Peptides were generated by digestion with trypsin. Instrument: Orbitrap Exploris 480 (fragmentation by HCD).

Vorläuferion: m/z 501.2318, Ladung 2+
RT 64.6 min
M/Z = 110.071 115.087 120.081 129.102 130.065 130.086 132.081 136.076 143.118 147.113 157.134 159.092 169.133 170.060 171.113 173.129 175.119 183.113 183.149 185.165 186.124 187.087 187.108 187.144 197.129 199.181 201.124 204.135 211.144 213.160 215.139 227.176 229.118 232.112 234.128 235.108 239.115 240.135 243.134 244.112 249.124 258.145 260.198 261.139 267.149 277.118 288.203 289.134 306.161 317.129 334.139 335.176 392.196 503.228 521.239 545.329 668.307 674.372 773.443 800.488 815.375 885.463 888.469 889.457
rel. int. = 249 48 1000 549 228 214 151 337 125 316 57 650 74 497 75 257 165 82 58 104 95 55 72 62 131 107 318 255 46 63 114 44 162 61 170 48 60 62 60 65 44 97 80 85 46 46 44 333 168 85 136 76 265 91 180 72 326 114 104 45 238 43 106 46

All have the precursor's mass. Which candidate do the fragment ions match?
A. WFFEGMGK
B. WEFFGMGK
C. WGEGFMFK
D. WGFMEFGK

(A)
How many b and y ions does each candidate match? 7 for A, 5 for B, 3 for C and 4 for D.

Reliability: 99%
Fragment annotation: F immonium at 120.081; y1-H2O at 129.102; y1-NH3 at 130.086; y1 at 147.113; W immonium at 159.092; y2-H2O at 186.124; y2-NH3 at 187.108; y2 at 204.135; a2 at 306.161; int FEG at 334.139; y3 at 335.176; y4 at 392.196; y5-H2O at 503.228; y5 at 521.239; y6 at 668.307; y7 at 815.375